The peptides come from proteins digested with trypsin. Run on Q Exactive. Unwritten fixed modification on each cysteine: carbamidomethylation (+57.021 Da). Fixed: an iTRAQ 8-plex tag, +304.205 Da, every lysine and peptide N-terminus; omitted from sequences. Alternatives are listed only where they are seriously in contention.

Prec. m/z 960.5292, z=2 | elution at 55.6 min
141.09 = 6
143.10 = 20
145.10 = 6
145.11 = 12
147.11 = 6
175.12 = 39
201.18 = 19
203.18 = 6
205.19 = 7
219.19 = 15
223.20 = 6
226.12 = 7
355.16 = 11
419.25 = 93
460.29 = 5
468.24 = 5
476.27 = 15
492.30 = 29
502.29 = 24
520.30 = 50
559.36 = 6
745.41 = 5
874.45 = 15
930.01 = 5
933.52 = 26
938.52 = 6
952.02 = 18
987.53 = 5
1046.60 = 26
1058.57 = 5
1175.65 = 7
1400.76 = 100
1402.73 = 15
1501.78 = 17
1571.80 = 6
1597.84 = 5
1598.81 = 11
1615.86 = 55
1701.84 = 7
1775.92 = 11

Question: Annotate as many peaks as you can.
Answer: y13 1400.76, b1 419.25, b13-NH3 1615.86, b2 520.30, y1 175.12, a2 492.30, y10 1046.60, y9 933.52, b2-H2O 502.29, precursor-NH3++ 952.02, y14 1501.78, b5 874.45, internal PQE 355.16, internal PQ 226.12, y11 1175.65, y5 559.36, y4 460.29, b7 1058.57, b6 987.53, b4 745.41, internal PQEI 468.24

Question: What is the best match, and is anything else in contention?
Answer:
1. NTPQEIAMATVTALR, high

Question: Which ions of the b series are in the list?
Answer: b1, b2, b4, b5, b6 and b7.